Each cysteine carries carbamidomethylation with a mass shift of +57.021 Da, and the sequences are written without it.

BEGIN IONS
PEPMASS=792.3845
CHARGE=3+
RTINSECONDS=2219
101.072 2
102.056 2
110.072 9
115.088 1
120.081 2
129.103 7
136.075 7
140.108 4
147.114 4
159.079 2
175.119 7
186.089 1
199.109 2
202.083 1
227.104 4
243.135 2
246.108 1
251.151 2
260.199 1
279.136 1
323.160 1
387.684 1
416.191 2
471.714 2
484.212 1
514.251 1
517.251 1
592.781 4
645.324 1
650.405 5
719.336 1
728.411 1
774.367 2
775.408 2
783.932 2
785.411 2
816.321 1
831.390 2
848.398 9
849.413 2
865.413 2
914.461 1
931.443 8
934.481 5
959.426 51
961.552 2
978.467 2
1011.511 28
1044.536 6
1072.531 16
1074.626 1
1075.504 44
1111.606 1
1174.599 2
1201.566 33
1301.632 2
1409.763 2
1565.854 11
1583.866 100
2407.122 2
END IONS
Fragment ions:
- imm(Q), 101.072
- imm(E), 102.056
- imm(H), 110.072
- y1-H2O, 129.103
- y1, 147.114
- int GQ, 186.089
- int PE-CO, 199.109
- int PE, 227.104
- int LE, 243.135
- b2, 251.151
- y2, 260.199
- b5++, 323.160
- b6++, 387.684
- b7++, 416.191
- b8-NH3++, 471.714
- b4, 517.251
- b10-NH3++, 592.781
- b5, 645.324
- b6, 774.367
- b7, 831.390
- y7, 849.413
- y8-CH4SO, 914.461
- a8, 931.443
- b8, 959.426
- y8, 978.467
- y9-CH4SO, 1011.511
- b9, 1072.531
- y9, 1075.504
- y10, 1174.599
- b10, 1201.566
Sequence: HLEHQEGQLEVPEEQM(ox)GQLK (0.99)
Elemental formula: C100H159N29O36S | Monoisotopic mass: 2374.1223 Da | Intensity explained: 56% | Bonds covered: 13 of 19 | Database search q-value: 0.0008 | Stretches of unproven order: H1-L2, E3-H4, E14-Q18

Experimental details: The peptides result from digestion with trypsin. Run on Q Exactive HF.